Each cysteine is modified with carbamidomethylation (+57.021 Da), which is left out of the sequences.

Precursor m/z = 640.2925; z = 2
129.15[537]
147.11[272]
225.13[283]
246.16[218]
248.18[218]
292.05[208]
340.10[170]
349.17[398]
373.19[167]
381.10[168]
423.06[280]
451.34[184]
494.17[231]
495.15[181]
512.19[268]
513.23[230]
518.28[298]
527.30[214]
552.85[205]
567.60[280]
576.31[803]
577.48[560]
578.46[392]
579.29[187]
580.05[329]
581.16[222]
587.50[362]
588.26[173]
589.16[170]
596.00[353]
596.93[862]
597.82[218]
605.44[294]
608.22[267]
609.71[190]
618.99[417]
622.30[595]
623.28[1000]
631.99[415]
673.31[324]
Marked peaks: 129.15: y1-H2O, 147.11: y1, 512.19: y8++, 576.31: y9++
Possible sequences:
  KQGCIEEQCK - 90%
Monoisotopic mass: 1278.5697 Da; Precursor error: +0.6 ppm; Share of listed intensity explained: 14%; Species: Mus musculus; Order not fixed by the main ion series: G3-C9

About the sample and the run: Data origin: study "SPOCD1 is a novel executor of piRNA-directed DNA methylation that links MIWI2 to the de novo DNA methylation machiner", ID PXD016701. Species: Mus musculus. Conditions of this sample: material: foetal testis; time: embryonic day 16.5; genotype: wild type; treatment: benzonase; extract: anti-HA immunoprecipitation. Enzyme: trypsin. Instrument: Orbitrap Fusion Lumos, HCD. Fragment masses are of low resolution, good to about 0.5 m/z.